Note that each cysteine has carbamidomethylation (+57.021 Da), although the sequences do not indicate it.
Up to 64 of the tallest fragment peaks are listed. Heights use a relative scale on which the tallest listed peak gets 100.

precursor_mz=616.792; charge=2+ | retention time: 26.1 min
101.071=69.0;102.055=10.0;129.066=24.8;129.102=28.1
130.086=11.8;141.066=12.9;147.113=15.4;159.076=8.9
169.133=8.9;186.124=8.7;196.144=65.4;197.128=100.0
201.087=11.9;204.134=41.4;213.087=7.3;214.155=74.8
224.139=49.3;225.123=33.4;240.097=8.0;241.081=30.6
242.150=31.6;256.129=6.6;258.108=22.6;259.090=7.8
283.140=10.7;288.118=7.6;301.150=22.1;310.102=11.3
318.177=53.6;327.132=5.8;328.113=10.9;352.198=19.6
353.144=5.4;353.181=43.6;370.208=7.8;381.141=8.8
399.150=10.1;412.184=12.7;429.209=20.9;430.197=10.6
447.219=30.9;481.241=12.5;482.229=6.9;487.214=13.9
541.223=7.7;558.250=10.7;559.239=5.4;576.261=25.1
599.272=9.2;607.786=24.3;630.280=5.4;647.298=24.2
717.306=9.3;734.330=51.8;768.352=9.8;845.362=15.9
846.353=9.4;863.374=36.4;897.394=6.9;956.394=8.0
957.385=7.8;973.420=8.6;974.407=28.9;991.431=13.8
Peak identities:
a2: 214.155
a1: 101.071
y3: 318.177
y7: 734.330
b2-H2O: 224.139
b3-NH3: 353.181
y2: 204.134
y8: 863.374
b2-NH3: 225.123
b2: 242.150
y4: 447.219
internal EE-H2O: 241.081
y9-NH3: 974.407
y1-H2O: 129.102
y5: 576.261
precursor-H2O²⁺: 607.786
y6: 647.298
internal QE: 258.108
y3-NH3: 301.150
y4-H2O: 429.209
b3-H2O: 352.198
y8-H2O: 845.362
y1: 147.113
y9-H2O²⁺: 487.214
y9: 991.431
internal SA-H2O: 141.066
b4-H2O: 481.241
internal AE: 201.087
y1-NH3: 130.086
y5-H2O: 558.250
y4-NH3: 430.197
imm(E): 102.055
b7-H2O: 768.352
y8-NH3: 846.353
y7-NH3: 717.306
internal SA: 159.076
y2-H2O: 186.124
y9-H2O: 973.420
internal QE-H2O: 240.097
internal EE: 259.090
b3: 370.208
internal ESA: 288.118
b8-H2O: 897.394
b4-NH3: 482.229
y5-NH3: 559.239
Proposed peptide: QLQESAEENGK
Chance of being right: 99%
Modifications: none | Chemical formula: C49H81N15O22 | Share of listed intensity explained: 75% | Cleavages seen: 9 of 10 | Termini: one end was not made by the enzyme

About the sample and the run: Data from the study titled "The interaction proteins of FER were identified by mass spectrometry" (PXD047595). In terms of species, the sample is from Arabidopsis thaliana. Immunoprecipitation-mass spectrometry was used to identify proteins interacting with the receptor-like kinase FERONIA in Arabidopsis, using FER-GFP transgenic plants. A control pull-down was compared with FER-GFP pull-downs at 0 h and 6 h. The sample: genotype: FER-GFP transgenic; treatment: FER-GFP pull-down. The digestion used trypsin. Acquisition: HCD on Q Exactive Plus.